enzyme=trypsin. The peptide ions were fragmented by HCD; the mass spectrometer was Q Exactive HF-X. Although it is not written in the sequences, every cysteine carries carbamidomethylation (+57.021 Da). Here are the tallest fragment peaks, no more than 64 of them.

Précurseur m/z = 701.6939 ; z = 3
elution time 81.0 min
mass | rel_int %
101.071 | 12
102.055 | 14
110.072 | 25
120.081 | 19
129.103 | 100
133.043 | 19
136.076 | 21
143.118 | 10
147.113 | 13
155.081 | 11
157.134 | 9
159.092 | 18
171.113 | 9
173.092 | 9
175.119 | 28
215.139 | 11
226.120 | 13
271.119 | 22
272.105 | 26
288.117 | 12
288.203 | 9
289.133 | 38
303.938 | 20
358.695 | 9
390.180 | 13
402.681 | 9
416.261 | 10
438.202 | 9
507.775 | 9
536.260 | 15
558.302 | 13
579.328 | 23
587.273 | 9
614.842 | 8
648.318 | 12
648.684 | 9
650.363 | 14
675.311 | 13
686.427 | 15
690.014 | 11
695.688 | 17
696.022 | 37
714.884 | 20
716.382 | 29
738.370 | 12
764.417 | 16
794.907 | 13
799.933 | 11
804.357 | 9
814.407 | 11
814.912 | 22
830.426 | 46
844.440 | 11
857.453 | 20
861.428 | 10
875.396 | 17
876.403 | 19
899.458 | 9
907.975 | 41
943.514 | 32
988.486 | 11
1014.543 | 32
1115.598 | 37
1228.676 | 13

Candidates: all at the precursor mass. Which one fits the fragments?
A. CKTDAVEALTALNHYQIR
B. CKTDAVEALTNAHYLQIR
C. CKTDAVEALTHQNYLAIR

Pick A, CKTDAVEALTALNHYQIR.

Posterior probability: 0.99
Ion assignments: imm. Q 101.071, imm. E 102.055, imm. H 110.072, a_1+ 133.043, imm. Y 136.076, internal-AV-CO 143.118, internal-TA-H2O 155.081, internal-AV 171.113, internal-TA 173.092, y_1+ 175.119, internal-LT 215.139, b_2-H2O+ 271.119, b_2-NH3+ 272.105, internal-TDA 288.117, y_2+ 288.203, b_2+ 289.133, y_5++ 358.695, b_3+ 390.180, b_7++ 402.681, y_3+ 416.261, b_8++ 438.202, y_8++ 507.775, b_10-H2O++ 536.260, y_9++ 558.302, y_4+ 579.328, y_10++ 614.842, y_11++ 650.363, b_6+ 675.311, p-H2O+++ 695.688, p-NH3+++ 696.022, y_12++ 714.884, y_5+ 716.382, y_13++ 764.417, y_14++ 799.933, b_7+ 804.357, y_6+ 830.426, y_15++ 857.453, b_8+ 875.396, y_16-NH3++ 899.458, y_16++ 907.975, y_7+ 943.514, b_9+ 988.486, y_8+ 1014.543, y_9+ 1115.598, y_10+ 1228.676